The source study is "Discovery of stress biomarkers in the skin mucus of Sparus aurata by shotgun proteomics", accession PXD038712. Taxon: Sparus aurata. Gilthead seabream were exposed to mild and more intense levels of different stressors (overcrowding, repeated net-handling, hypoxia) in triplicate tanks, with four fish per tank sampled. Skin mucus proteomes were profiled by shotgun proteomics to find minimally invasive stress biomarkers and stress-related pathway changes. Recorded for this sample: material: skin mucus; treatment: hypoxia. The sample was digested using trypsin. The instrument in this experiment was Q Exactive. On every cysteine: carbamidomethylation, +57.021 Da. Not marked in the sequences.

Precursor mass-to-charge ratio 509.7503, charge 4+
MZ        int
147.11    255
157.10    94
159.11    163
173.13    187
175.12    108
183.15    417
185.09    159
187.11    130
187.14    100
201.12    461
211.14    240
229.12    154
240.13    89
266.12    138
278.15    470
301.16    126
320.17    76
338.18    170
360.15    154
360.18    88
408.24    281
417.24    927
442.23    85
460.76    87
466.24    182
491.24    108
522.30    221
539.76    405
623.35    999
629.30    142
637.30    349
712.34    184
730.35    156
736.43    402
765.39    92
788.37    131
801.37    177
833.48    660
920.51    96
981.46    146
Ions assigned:
- 147.11: y1
- 173.13: a2
- 201.12: b2
- 278.15: y2
- 320.17: b3-H2O
- 338.18: b3
- 360.15: PFD internal
- 360.18: y9+++
- 442.23: PSEK internal
- 466.24: b4
- 491.24: y8++
- 539.76: y9++
- 629.30: b5
- 637.30: y5
- 712.34: b6-H2O
- 730.35: b6
- 765.39: y6
- 981.46: y8
Call: SLHQYTLDPSEKPFDMK, 99%
PTMs: none; Molecular formula: C91H138N22O29S; Theoretical neutral mass: 2034.9721 Da; Bond coverage: 11 of 16; Protein: Coatomer subunit gamma (COPG2, A0A671Z1E9); Residues: 561-577; Species: Sparus aurata; Measured neutral mass: 2034.972 Da